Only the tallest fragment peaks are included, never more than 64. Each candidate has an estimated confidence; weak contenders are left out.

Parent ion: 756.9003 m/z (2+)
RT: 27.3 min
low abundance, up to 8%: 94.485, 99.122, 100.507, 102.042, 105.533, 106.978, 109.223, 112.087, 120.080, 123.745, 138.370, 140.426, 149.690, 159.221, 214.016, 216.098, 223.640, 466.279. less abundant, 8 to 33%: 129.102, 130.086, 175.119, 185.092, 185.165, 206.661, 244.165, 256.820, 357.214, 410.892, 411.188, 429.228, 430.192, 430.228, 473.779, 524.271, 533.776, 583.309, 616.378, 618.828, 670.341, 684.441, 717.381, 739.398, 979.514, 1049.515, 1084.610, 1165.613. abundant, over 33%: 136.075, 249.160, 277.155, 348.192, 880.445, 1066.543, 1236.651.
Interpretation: YLAVSVYNHYKR
Confidence: confident
Theoretical neutral mass: 1511.7885 Da
Bonds covered: 8 of 11
Organism: Prevotella intermedia
Observed mass: 1511.786 Da
Residues the ladder does not order: Y1-L2, N8-H9, Y10-K11
What each peak is:
175.119  y1
466.279  y3
717.381  y5
880.445  y6
979.514  y7
1066.543  y8
533.776  y8 2+
1165.613  y9
583.309  y9 2+
1236.651  y10
618.828  y10 2+
277.155  b2
348.192  b3
524.271  b9 2+
1049.515  y8-NH3
249.160  a2
357.214  int AVSV
429.228  int HYK
112.087  R-NH3 immonium
136.075  Y immonium

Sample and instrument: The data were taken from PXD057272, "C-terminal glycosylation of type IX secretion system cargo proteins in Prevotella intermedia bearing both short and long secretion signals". Origin (species): Prevotella intermedia ATCC 25611 = DSM 20706. Recorded for this sample: strain: ATCC 25611; medium: brain-heart infusion and tryptic soy broth with hemin, vitamin K and cysteine; time: 24 h growth. Protein cleavage by trypsin. Measurements were performed with Orbitrap Fusion Lumos as the instrument.